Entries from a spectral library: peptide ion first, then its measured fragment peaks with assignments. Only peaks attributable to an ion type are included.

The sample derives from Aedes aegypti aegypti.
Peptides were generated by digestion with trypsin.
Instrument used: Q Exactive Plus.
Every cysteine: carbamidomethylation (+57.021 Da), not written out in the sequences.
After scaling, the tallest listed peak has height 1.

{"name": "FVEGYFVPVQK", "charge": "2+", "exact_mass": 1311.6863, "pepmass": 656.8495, "mz": [101.071,102.055,120.081,129.102,130.086,136.076,147.113,169.134,187.071,197.129,201.124,219.149,229.118,247.144,257.160,258.145,275.171,286.140,325.186,350.134,368.159,374.239,376.187,454.266,471.292,497.201,568.274,570.360,596.270,717.428,880.494,937.513,1048.544,1066.555], "intensity": [0.03,0.03,0.88,0.05,0.04,0.14,0.05,0.03,0.03,0.04,0.05,0.94,0.06,0.33,0.07,0.11,0.14,0.03,0.14,0.06,0.07,0.03,0.04,0.03,1.00,0.05,0.04,0.13,0.04,0.12,0.06,0.14,0.03,0.19], "ann": ["imm. Q","imm. E","imm. F","y1-H2O","y1-NH3","imm. Y","y1","internal VP-CO","internal EG","internal VP","internal VE-CO","a2","internal VE","b2","y2-H2O","y2-NH3","y2","internal VEG","internal PVQ","internal EGY","internal GYF","y3","b3","y4-NH3","y4","internal EGYF","a5","y5","b5","y6","y7","y8","y9-H2O","y9"]}
Confidence: secure

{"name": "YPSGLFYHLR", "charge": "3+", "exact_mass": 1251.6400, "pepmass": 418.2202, "mz": [110.072,120.081,136.076,157.097,175.119,185.092,213.134,242.113,258.145,288.203,355.198,363.866,368.200,425.261,453.252,496.769,545.297,588.325,735.392,905.497,992.531], "intensity": [0.11,0.19,1.00,0.09,0.16,0.05,0.05,0.06,0.07,0.13,0.04,0.12,0.08,0.20,0.05,0.11,0.04,0.25,0.27,0.09,0.17], "ann": ["imm. H","imm. F","imm. Y","internal PS-CO","y1","internal PS","y3^2+","internal PSG","internal SGL","y2","internal PSGL","y9^3+","y5^2+","y3","y7^2+","y8^2+","y9^2+","y4","y5","y7","y8"]}
Confidence: secure

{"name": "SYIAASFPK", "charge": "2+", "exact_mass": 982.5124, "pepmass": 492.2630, "mz": [120.081,129.102,136.076,147.113,157.133,185.128,212.103,223.107,226.155,230.112,244.165,251.102,364.186,377.181,391.233,478.264,549.302,620.339,733.424], "intensity": [0.04,0.04,0.12,0.04,0.03,0.04,0.02,1.00,0.07,0.04,0.49,0.31,0.04,0.02,0.06,0.05,0.14,0.37,0.26], "ann": ["imm. F","y1-H2O","imm. Y","y1","internal IA-CO","internal IA","internal AAS-H2O","a2","y2-H2O","internal AAS","y2","b2","b3","internal AASF","y3","y4","y5","y6","y7"]}
Confidence: secure